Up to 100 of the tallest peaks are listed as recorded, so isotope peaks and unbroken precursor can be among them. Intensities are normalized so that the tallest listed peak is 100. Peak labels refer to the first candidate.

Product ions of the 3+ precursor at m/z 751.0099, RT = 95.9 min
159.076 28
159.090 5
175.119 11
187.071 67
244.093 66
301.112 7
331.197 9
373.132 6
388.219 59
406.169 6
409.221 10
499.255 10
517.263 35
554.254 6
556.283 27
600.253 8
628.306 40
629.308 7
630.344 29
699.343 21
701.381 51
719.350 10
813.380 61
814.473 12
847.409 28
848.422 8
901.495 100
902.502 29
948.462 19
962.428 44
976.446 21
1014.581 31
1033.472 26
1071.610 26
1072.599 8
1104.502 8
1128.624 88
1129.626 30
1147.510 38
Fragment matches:
ion	m/z
y(1)	175.119
internal-NAD	301.112
internal-NYQ	406.169
y(3)	409.221
b(4)	499.255
y(4)	556.283
b(5)	628.306
b(5) isotope	629.308
b(6)	699.343
y(5)	719.350
b(7)	813.380
y(6)	847.409
y(7)	962.428
b(8)	976.446
y(8)	1033.472
b(9)	1104.502
y(9)	1147.510
Candidate: RDNLEANYQNADQYFYAR
ID confidence: confident, 99%
Runners-up: none in contention
Calculated mass: 2250.0090 Da
Precursor error: -0.5 ppm
Explained intensity: 34%
Cleavages seen: 13 of 17
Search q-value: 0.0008
Specificity: one end was not made by the enzyme

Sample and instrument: The digesting enzyme was trypsin. The instrument in this experiment was Q Exactive Plus.